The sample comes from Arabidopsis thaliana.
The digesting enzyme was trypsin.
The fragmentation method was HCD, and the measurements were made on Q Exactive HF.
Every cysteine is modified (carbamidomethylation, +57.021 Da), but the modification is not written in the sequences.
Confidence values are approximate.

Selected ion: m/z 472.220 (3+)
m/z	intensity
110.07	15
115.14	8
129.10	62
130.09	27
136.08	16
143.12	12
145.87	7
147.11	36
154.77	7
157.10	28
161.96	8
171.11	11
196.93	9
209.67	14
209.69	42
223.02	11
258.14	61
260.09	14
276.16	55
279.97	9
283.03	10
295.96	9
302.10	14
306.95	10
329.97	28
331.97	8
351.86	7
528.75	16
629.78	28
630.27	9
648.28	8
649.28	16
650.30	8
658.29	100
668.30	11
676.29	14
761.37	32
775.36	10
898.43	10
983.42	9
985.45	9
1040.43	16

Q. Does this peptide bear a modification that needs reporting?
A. Negative.

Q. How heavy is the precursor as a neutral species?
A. The value is 1413.638 Da, the product of (m/z − 1.00728) and 3.

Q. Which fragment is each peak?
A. y1 +K 147.11; y2 +E 276.16; y5 +EQD 648.28; y6 +L 761.37; y7 +H 898.43; y8 +S 985.45; y9++ +A 528.75; y11++ +SD 629.78; y12++ +G 658.29; b2 +VG 157.10; y1-NH3 130.09; y2-H2O 258.14; y5-H2O 630.27; y12-H2O++ 649.28; a2 129.10; int. GSD 260.09; H immonium 110.07

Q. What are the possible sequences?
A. VGSDASHLEQDEK
Estimated confidence: very strong, 99%
Lower-ranked matches: none

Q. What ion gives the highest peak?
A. That peak, m/z 658.29, is y12++: the last 12 residues (GSDASHLEQDEK), charge 2+.